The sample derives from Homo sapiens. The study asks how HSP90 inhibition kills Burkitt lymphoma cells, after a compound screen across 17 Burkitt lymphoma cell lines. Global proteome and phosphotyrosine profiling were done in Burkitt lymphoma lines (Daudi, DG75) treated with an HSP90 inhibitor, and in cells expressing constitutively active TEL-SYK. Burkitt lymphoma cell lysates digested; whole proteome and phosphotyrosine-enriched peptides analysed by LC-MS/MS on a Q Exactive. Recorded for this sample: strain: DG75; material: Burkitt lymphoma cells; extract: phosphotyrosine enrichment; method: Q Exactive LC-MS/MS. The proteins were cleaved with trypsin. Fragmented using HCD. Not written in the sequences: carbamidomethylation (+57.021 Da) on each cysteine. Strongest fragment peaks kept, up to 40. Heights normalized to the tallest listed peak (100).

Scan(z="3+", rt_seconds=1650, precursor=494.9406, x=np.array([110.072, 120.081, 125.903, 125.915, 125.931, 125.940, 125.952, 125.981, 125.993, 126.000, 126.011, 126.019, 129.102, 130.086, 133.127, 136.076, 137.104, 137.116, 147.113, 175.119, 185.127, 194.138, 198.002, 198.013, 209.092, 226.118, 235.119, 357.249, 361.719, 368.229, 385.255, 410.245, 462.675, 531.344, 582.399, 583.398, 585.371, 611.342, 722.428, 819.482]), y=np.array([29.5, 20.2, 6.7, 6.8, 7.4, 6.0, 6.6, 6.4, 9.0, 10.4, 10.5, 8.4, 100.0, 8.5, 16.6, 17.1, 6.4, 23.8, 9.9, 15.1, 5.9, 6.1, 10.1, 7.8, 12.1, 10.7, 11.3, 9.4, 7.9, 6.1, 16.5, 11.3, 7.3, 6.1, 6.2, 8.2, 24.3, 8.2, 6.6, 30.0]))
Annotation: 175.119: y1, 385.255: y3, 585.371: y5, 722.428: y6, 361.719: y6^2+, 819.482: y7, 410.245: y7^2+, 368.229: y3-NH3, 611.342: y10-H2O^2+, 226.118: b2-H2O, 110.072: H immonium, 136.076: Y immonium
Best match: DKEYKPHSIPLR
Confidence: 90%
Calculated mass: 1481.7991 Da
Bonds covered: 5 of 11